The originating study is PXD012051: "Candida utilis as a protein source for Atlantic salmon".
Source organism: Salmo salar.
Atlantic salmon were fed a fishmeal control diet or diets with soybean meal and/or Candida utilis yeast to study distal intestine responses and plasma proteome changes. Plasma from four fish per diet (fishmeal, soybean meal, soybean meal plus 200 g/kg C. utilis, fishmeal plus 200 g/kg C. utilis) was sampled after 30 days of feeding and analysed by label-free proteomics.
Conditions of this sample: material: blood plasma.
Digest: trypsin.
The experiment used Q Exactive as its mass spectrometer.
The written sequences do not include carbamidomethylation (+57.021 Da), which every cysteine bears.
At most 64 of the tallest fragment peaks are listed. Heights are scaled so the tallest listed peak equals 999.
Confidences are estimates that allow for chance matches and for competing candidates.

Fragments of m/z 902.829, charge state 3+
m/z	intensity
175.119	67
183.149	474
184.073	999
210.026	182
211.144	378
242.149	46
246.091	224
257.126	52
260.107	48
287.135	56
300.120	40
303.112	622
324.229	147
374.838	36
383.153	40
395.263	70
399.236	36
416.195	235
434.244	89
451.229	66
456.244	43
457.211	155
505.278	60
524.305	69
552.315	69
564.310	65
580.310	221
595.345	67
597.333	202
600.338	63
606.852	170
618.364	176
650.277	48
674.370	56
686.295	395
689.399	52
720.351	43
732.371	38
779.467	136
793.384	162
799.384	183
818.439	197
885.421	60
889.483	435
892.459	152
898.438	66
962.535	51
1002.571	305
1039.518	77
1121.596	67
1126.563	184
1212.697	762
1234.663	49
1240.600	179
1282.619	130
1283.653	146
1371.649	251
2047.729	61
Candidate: GLAQNLPDSTLGDLVPLIAEALAMGVK
Probability correct: 90%
Other possibilities: -
Modified residues: none
Calculated mass: 2705.4674 Da
Cleavages seen: 11 of 26
Specificity: one end was not made by the enzyme
Fragment assignments:
| m/z | ion |
|---|---|
| 242.149 | b3 |
| 260.107 | AMG internal |
| 300.120 | PDS internal |
| 324.229 | PLI internal |
| 395.263 | PLIA internal |
| 434.244 | y4 |
| 505.278 | y5 |
| 524.305 | PLIAE internal |
| 580.310 | b6-NH3 |
| 595.345 | PLIAEA internal |
| 597.333 | b6 |
| 606.852 | y12++ |
| 618.364 | y6 |
| 689.399 | y7 |
| 818.439 | y8 |
| 889.483 | y9 |
| 1002.571 | y10 |
| 1212.697 | y12 |
| 1282.619 | b13 |